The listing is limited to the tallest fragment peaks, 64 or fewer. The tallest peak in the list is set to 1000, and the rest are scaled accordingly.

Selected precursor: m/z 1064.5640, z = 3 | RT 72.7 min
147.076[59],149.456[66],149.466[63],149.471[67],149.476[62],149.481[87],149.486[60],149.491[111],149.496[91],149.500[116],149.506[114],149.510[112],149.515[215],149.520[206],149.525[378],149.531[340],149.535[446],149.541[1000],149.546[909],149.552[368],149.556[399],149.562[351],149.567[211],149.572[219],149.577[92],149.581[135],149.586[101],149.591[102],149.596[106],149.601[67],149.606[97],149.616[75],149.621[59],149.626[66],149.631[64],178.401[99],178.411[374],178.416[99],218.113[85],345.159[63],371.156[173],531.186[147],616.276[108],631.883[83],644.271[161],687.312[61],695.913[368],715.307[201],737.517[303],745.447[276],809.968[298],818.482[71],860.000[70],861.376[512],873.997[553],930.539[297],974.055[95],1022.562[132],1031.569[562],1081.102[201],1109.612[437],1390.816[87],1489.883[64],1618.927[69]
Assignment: (tmtpro)-K(tmtpro)PEEGLQVEQLSDVGIPSGEC(cam)LAQ
Certainty: almost certain
Modified residues: a TMTpro tag on the N-terminus, a TMTpro tag on K1 and carbamidomethylation on C21; Molecular formula: C125[13C]14H229N31[15N]4O47S; Calculated monoisotopic mass: 3190.6677 Da; Precursor error: +0.8 ppm; Intensity explained: 38%; Cleavages seen: 14 of 23; From protein: Extracellular matrix organizing protein FRAS1 (FRAS1, Q86XX4); Location: 675-698; Organism: Homo sapiens; Measured neutral mass: 3190.670 Da; Cleavage: one end was not made by the enzyme; Residues the ladder does not order: P2-L6, P17-L22
Fragment matches:
147.076[59] "y1",149.456[66] "unknown",149.466[63] "unknown",149.471[67] "unknown",149.476[62] "unknown",149.481[87] "unknown",149.486[60] "unknown",149.491[111] "unknown",149.496[91] "unknown",149.500[116] "unknown",149.506[114] "unknown",149.510[112] "unknown",149.515[215] "unknown",149.520[206] "unknown",149.525[378] "unknown",149.531[340] "unknown",149.535[446] "unknown",149.541[1000] "unknown",149.546[909] "unknown",149.552[368] "unknown",149.556[399] "unknown",149.562[351] "unknown",149.567[211] "unknown",149.572[219] "unknown",149.577[92] "unknown",149.581[135] "unknown",149.586[101] "unknown",149.591[102] "unknown",149.596[106] "unknown",149.601[67] "unknown",149.606[97] "unknown",149.616[75] "unknown",149.621[59] "unknown",149.626[66] "unknown",149.631[64] "unknown",178.401[99] "unknown",178.411[374] "unknown",178.416[99] "unknown",218.113[85] "y2",345.159[63] "int. C(cam)LA",371.156[173] "int. PSGE",531.186[147] "int. PSGEC(cam)",616.276[108] "unknown",631.883[83] "b6^2+",644.271[161] "int. PSGEC(cam)L",687.312[61] "unknown",695.913[368] "b7^2+",715.307[201] "unknown",737.517[303] "b1",745.447[276] "b8^2+",809.968[298] "b9^2+",818.482[71] "unknown",860.000[70] "unknown",861.376[512] "y8",873.997[553] "b10^2+",930.539[297] "b11^2+",974.055[95] "b12^2+",1022.562[132] "b13-H2O^2+",1031.569[562] "b13^2+",1081.102[201] "b14^2+",1109.612[437] "b15^2+",1390.816[87] "b7",1489.883[64] "b8",1618.927[69] "b9"

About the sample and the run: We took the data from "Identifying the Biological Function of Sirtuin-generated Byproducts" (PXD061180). Sample species: Homo sapiens. The sample: strain: HCT116; material: cell lysate; extract: soluble fraction after 48-58 °C heat gradient; multiplexed treatments: water control, O-acetyl-ADP-ribose, ADP-ribose, nicotinamide, NAD, AMP (1 mM each). The digestion used trypsin. Fragmentation by HCD; spectra measured on Orbitrap Fusion Lumos.